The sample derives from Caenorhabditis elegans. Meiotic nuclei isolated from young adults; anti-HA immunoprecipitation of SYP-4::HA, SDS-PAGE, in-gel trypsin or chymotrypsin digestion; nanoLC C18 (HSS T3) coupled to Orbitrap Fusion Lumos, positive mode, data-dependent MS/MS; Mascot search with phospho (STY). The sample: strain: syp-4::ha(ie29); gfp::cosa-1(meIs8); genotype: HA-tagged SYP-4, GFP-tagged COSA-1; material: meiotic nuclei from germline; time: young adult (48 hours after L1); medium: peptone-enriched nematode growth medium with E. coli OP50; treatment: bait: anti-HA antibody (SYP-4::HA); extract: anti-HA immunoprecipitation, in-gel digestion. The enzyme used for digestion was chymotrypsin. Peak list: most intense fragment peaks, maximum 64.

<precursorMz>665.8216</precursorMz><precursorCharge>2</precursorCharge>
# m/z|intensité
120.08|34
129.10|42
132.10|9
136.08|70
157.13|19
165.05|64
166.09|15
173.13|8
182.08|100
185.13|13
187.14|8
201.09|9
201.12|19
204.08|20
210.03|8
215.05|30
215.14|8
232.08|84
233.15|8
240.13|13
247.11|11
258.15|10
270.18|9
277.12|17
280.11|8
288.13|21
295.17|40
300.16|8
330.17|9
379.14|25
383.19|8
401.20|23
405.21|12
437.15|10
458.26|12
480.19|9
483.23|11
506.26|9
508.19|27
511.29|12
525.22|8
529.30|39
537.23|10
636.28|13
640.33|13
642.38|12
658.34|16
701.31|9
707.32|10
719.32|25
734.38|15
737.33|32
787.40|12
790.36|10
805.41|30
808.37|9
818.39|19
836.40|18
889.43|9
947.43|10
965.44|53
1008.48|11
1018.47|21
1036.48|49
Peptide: AC(+57.02)FEKTVEALY
Confidence in the match: 99%
Close rivals: nothing close
Molecular formula: C60H91N13O19S
Monoisotopic mass: 1329.6275 Da
Precursor error: +0.9 ppm
Cleavages seen: 9 of 10
Neutral mass: 1329.629 Da
Residues the ladder does not order: A1-C2
Marked peaks:
120.08  immonium F
136.08  immonium Y
157.13  AL-CO internal
173.13  TV-CO internal
182.08  y1
185.13  AL internal
201.09  EA internal
201.12  TV internal
204.08  a2
232.08  b2
240.13  EK-H2O internal
258.15  EK internal
277.12  FE internal
295.17  y2
300.16  VEA internal
330.17  TVE internal
379.14  b3
401.20  TVEA internal
405.21  FEK internal
437.15  C(+57.02)FE internal
458.26  EKTV internal
480.19  a4
483.23  b8++
506.26  FEKT internal
508.19  b4
636.28  b5
719.32  b6-H2O
737.33  b6
818.39  b7-H2O
836.40  b7
947.43  b8-H2O
965.44  b8
1008.48  a9
1018.47  b9-H2O
1036.48  b9